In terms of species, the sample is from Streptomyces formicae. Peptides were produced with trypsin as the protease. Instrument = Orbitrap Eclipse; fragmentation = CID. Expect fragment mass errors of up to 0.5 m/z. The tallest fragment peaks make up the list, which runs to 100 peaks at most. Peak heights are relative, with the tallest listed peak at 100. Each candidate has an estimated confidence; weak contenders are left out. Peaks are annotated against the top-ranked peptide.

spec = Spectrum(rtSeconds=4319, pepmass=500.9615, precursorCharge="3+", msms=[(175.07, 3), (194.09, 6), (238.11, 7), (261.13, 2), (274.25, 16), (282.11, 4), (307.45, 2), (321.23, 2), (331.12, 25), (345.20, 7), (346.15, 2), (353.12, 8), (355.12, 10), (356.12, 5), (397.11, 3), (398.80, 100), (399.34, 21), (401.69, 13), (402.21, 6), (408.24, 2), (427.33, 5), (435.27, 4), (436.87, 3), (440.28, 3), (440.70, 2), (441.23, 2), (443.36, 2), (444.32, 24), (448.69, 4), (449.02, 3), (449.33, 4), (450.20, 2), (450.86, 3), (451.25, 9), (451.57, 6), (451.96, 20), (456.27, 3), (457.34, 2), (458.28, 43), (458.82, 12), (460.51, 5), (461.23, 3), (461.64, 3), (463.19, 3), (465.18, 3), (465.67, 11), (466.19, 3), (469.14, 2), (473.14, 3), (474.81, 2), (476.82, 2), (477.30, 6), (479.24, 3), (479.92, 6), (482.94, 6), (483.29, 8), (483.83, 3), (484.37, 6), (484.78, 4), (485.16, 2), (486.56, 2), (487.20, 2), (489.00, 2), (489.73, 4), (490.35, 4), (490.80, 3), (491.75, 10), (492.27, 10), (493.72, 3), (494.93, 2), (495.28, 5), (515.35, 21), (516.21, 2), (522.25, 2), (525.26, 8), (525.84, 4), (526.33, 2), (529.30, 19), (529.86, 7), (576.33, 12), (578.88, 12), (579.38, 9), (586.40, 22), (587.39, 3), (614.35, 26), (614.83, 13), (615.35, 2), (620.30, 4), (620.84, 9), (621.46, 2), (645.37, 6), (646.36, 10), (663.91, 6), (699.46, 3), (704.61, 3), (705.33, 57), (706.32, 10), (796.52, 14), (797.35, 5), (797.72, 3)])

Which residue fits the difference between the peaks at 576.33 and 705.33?
That is a gap of 129.00, so it matches glutamate (E) (residue mass 129.04).

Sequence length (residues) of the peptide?
Residues: 12.

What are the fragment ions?
y1 at 175.07 | y2 at 274.25 | y3 at 345.20 | y8++ at 398.80 | y4 at 444.32 | b6++ at 458.28 | b2 at 477.30 | y5 at 515.35 | y5 isotope at 516.21 | b8++ at 529.30 | b3 at 576.33 | b9++ at 578.88 | y6 at 586.40 | y6 isotope at 587.39 | b10++ at 614.35 | y7 at 699.46 | b4 at 705.33 | b4 isotope at 706.32 | y8 at 796.52 | y8 isotope at 797.35

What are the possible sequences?
(tmtpro)-GDVEPLAAVAVR, firm, 99%

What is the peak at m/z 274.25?
m/z 274.25, ion y2, the last 2 residues (VR), charge 1+.

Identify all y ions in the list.
y1, y2, y3, y4, y5, y6, y7 and y8.

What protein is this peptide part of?
Putative glycosyltransferase (KY5_7986, A0A291QNB5), residues 12 to 23.

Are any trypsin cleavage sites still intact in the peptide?
No missed cleavages.